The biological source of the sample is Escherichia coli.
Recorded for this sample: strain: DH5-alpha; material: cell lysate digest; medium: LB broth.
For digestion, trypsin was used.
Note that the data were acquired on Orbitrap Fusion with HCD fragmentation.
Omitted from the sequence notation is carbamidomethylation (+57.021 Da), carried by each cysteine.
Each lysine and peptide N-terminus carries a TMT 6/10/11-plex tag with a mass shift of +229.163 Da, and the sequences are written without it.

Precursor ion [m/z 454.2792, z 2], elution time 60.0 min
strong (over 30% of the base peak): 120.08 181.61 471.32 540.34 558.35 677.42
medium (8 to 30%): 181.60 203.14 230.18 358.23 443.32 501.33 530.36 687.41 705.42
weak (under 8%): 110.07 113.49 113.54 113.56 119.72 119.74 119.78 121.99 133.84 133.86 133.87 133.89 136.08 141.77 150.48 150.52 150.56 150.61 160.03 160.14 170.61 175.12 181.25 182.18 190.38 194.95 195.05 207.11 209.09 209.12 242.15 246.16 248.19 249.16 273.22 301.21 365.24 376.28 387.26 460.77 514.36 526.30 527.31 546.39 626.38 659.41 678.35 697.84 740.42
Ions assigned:
ion	m/z
y2	203.14
b1	301.21
b2	358.23
b3	471.32
b4	558.35
b5	705.42
b4-H2O	540.34
b5-H2O	687.41
a1	273.22
a3	443.32
a4	530.36
a5	677.42
imm. F	120.08
Likeliest peptide: AGISFLA (prob. 0.80)